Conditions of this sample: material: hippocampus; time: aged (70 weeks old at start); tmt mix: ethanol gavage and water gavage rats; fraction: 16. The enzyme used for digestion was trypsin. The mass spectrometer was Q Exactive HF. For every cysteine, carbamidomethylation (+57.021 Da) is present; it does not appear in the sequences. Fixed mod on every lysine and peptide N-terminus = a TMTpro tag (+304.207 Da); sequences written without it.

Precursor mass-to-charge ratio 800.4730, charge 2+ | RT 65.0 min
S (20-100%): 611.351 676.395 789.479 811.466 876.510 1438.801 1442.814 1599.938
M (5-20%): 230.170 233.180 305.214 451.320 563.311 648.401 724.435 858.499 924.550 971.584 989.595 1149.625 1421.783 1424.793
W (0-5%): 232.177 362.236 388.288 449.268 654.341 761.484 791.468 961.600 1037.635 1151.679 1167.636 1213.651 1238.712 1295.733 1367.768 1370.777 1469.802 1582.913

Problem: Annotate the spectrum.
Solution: 305.214 [intact tag], 362.236 [b1], 449.268 [b2], 451.320 [y1], 563.311 [b3], 611.351 [y2], 648.401 [a4], 676.395 [b4], 724.435 [y3], 761.484 [a5], 789.479 [b5], 791.468 [p-18^2], 811.466 [y4], 858.499 [b6-18], 876.510 [b6], 924.550 [y5], 961.600 [a7], 971.584 [b7-18], 989.595 [b7], 1037.635 [y6], 1149.625 [b8], 1151.679 [y7], 1238.712 [y8], 1599.938 [p]

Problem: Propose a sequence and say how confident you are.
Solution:
1. GSNLLSICK, 0.99

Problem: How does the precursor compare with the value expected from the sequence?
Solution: The mass error is +0.2 ppm, as the calculated m/z is 800.4728.

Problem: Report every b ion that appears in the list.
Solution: b1, b2, b3, b4, b5, b6, b7 and b8.

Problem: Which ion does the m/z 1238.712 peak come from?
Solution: You are looking at y8 at m/z 1238.712, which corresponds to the last 8 residues (SNLLSICK), charge 1+.